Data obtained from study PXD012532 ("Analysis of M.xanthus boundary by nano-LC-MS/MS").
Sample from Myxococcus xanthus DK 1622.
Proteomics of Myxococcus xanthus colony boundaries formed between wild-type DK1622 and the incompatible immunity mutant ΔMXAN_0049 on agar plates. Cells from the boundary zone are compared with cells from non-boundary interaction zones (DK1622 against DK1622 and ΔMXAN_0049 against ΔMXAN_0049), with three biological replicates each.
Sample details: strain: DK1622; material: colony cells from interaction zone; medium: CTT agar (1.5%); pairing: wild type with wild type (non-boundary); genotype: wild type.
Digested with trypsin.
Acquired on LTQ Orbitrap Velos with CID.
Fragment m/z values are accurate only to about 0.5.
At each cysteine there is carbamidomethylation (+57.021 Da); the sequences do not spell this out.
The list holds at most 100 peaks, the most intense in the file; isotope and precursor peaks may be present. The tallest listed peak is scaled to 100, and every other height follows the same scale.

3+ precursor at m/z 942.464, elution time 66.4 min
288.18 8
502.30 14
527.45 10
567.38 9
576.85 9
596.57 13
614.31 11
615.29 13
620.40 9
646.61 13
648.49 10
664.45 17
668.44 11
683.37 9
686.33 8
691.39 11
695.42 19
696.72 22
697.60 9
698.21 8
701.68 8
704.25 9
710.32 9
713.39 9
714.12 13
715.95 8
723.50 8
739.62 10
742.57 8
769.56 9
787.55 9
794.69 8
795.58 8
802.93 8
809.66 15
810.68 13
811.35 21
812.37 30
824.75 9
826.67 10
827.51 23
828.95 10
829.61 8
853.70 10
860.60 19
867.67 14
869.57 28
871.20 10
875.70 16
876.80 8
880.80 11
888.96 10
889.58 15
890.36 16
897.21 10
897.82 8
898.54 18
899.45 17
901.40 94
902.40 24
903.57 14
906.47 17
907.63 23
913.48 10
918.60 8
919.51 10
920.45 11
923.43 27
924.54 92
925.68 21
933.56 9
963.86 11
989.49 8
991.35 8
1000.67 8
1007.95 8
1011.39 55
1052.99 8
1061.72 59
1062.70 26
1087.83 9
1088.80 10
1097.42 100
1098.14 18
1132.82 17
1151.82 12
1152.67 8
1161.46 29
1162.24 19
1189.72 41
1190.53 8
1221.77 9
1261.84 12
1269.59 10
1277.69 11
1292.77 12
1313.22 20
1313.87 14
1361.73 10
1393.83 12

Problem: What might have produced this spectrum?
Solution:
* SISCGGAATNEGTAGVGAIHIPGTPTTATR 0.99

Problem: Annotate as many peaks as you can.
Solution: 1097.42 y(23)++; 901.40 y(9)+; 1061.72 y(22)++; 1011.39 b(22)++ or y(21)++; 1189.72 y(26)++ or b(26)++; 902.40 y(9)+ 13C; 1313.22 y(28)++; 906.47 b(20)++; 1132.82 y(24)++; 889.58 y(19)++; 615.29 b(7)-H2O+; 1277.69 b(14)+; 1269.59 y(27)++; 919.51 b(10)+; 704.25 b(8)+; 686.33 b(8)-H2O+; 288.18 b(3)+

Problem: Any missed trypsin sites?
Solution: None were missed.

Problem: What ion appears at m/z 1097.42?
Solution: The identity of the m/z 1097.42 peak is y(23)++: the last 23 residues (ATNEGTAGVGAIHIPGTPTTATR), charge 2+.

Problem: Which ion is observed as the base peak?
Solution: m/z 1097.42 is identified as y(23)++, representing the last 23 residues (ATNEGTAGVGAIHIPGTPTTATR), charge 2+.